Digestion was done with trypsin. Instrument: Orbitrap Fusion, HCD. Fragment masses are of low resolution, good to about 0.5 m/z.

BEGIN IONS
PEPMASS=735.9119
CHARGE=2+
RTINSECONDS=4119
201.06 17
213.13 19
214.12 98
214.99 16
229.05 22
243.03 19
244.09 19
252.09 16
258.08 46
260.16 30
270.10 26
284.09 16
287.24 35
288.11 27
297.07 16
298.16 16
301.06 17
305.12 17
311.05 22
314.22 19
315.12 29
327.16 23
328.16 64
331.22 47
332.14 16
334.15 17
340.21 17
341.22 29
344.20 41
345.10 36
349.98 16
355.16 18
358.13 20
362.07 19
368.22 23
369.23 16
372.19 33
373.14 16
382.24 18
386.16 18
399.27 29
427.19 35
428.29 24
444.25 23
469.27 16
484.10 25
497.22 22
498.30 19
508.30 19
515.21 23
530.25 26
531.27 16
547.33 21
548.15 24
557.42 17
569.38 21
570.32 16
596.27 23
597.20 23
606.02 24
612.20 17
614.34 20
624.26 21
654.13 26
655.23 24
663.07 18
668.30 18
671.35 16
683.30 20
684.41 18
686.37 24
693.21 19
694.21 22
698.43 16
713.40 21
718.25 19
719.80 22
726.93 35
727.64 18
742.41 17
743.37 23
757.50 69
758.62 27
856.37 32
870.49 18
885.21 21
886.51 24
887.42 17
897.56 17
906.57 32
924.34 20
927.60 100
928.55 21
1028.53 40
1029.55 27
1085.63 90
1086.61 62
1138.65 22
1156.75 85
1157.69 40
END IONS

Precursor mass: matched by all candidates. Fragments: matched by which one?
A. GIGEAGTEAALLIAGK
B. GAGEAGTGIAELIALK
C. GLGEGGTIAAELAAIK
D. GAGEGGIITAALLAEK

Answer: B, GAGEAGTGIAELIALK. Matched ions (b and y): 4 for A, 14 for B, 4 for C and 4 for D.

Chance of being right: 0.99
Fragment annotation: y2 (260.16), y3 (331.22), y4 (444.25), y5 (557.42), y6 (686.37), y7 (757.50), y8 (870.49), y9 (927.60), y10 (1028.53), y11 (1085.63), y12 (1156.75), b4 (315.12), b5 (386.16), y3-NH3 (314.22), y12-H2O (1138.65), b4-H2O (297.07), b5-H2O (368.22), a5 (358.13), precursor-H2O 2+ (726.93), y7 M+1 (758.62), y9 M+1 (928.55), y10 M+1 (1029.55), y11 M+1 (1086.61), y12 M+1 (1157.69)